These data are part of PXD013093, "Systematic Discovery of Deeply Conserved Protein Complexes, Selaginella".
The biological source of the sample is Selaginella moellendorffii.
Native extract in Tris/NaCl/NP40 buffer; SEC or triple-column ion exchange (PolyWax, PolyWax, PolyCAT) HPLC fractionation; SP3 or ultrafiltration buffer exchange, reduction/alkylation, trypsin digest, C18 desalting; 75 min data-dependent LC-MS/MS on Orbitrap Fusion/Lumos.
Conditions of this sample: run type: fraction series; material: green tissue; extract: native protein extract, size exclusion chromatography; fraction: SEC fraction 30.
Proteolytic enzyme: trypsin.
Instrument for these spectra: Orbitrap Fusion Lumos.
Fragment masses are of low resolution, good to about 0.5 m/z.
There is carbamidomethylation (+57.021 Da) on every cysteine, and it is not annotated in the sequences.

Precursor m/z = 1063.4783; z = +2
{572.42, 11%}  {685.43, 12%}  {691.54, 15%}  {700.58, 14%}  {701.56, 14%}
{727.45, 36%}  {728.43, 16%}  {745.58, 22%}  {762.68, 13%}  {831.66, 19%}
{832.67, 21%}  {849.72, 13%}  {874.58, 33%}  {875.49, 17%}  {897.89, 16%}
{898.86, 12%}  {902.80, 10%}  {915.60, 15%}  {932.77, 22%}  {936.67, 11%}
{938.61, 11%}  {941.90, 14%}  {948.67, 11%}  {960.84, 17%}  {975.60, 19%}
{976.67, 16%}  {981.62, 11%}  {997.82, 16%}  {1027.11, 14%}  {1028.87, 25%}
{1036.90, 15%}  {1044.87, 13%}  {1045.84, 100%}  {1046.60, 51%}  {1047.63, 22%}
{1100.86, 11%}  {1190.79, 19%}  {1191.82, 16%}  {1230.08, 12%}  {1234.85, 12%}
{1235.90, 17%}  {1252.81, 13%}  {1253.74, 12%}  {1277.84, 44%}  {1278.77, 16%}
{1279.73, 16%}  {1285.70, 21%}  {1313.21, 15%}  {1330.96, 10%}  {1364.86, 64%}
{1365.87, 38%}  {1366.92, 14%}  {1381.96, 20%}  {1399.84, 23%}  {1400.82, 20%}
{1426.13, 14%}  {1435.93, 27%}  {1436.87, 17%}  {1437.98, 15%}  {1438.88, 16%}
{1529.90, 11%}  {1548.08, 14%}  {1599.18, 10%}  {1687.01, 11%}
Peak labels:
727.45	y6+
874.58	y7+ +F
975.60	y8+ +T
1190.79	y10+ +QS
1277.84	y11+ +S
1364.86	y12+ +S
1435.93	y13+ +A
691.54	b6+
762.68	b7+ +A
849.72	b8+ +S
936.67	b9+ +S
1252.81	b12+ +QST
1399.84	b13+ +F
745.58	b7-NH3+
831.66	b8-H2O+
832.67	b8-NH3+
1234.85	b12-H2O+
1381.96	b13-H2O+
1529.90	b14-NH3+
728.43	y6+ 13C
875.49	y7+ 13C
1191.82	y10+ 13C
1253.74	b12+ 13C
1278.77	y11+ 13C
1365.87	y12+ 13C
1400.82	b13+ 13C
1436.87	y13+ 13C
Sequence: NLVNSYASSQSTFFQDFGN
How sure: 75%
Could also be: none found